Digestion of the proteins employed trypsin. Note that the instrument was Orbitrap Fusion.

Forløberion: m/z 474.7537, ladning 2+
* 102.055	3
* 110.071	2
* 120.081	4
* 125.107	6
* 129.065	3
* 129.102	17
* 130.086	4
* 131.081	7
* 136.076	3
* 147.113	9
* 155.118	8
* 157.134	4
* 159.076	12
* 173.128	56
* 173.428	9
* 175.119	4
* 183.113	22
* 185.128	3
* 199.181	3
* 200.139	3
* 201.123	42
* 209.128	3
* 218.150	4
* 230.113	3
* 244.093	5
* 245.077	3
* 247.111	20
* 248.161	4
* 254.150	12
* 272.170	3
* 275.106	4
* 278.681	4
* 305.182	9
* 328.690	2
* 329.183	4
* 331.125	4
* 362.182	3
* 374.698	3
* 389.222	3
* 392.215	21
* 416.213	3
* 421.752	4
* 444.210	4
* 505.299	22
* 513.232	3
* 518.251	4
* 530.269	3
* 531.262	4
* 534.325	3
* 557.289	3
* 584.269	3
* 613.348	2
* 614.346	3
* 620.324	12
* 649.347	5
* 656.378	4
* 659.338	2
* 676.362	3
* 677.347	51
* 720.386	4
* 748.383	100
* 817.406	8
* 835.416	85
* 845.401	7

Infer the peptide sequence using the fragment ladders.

For the precursor at m/z 474.7537 in charge state 2+, the neutral mass is 947.493 Da.

y series, reading in from the C-terminus, initial value water plus a proton (19.018):
y1 147.113: +128.095 = K
y2 218.150: +71.037 = A
y3 305.182: +87.032 = S
y4 392.215: +87.033 = S
y5 505.299: +113.084 = L/I
y6 620.324: +115.025 = D
y7 677.347: +57.023 = G
y8 748.383: +71.036 = A
y9 835.416: +87.033 = S
Subtracting the last y ion from MH+: 113.08 = L/I

b ladder as read from the N-terminus, with a proton (1.007) as the base:
b2 201.123: +200.116 = possibly L/I + S, or T + V (order not shown)
b? 329.183: +128.060 = possibly Q, or A + G (order not shown)
b? 444.210: +115.027 = D
b? 557.289: +113.079 = L/I

The matching peptide is LSAGDISSAK; 947.492 Da is its calculated mass. The ladders do not distinguish L from I.

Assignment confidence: 99%
Fragment assignments: 129.065 int AG | 129.102 y1-H2O | 130.086 y1-NH3 | 131.081 int SA-CO | 147.113 y1 | 159.076 int SA | 173.128 a2 | 183.113 b2-H2O | 200.139 y2-H2O | 201.123 b2 | 218.150 y2 | 244.093 int AGD | 254.150 b3-H2O | 305.182 y3 | 329.183 b4 | 331.125 int SAGD | 374.698 y8 2+ | 392.215 y4 | 416.213 a5 | 444.210 b5 | 505.299 y5 | 557.289 b6 | 620.324 y6 | 659.338 y7-H2O | 677.347 y7 | 748.383 y8 | 817.406 y9-H2O | 835.416 y9